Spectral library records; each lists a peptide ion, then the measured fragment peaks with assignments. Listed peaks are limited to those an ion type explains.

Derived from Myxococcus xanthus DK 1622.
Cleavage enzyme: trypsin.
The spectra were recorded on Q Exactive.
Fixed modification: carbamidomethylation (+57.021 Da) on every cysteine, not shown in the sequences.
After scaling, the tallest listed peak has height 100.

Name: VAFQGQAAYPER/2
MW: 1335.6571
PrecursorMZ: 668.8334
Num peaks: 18
101.0714 23 Imm-Q
120.0811 100 Imm-F
136.0758 22 Imm-Y
143.1178 20 a2
171.1128 35 b2
175.1193 46 y1
384.1923 13 y3-17
390.1652 17 internal YPE
401.2152 55 y3
501.2431 19 y9-18^2
564.2767 28 y4
635.3143 26 y5
706.3506 37 y6
834.4142 20 y7
891.4337 85 y8
1002.4680 15 y9-17
1019.4813 31 y9
1166.5630 9 y10
Probability correct: 99%

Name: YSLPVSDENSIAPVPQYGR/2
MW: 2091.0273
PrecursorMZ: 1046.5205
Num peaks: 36
169.1337 19 internal PV-28
175.1190 5 y1
197.1282 13 internal PV
211.1449 2 internal LP
223.1084 5 a2
226.1182 2 internal PQ
232.1398 11 y2
233.0920 9 b2-18
244.0927 2 internal EN
251.1017 12 b2
266.1509 2 internal PVS-18
284.1606 8 internal PVS
346.1737 10 b3-18
395.2030 9 y3
399.1866 15 internal PVSD
446.1527 2 internal SDEN
461.2397 2 b4
528.2310 8 internal PVSDE
542.2943 2 b5-18
603.2872 5 y5-17
620.3153 100 y5
642.2693 9 internal PVSDEN
816.4362 89 y7
856.4189 6 y16-17^2
864.9320 9 y16^2
870.4498 2 y8-17
887.4723 72 y8
1000.5546 18 y9
1087.5880 19 y10
1201.6252 16 y11
1330.6753 10 y12
1445.6971 14 y13
1515.7178 3 y14-17
1532.7361 37 y14
1631.7827 7 y15
1728.8517 26 y16
Probability correct: 99%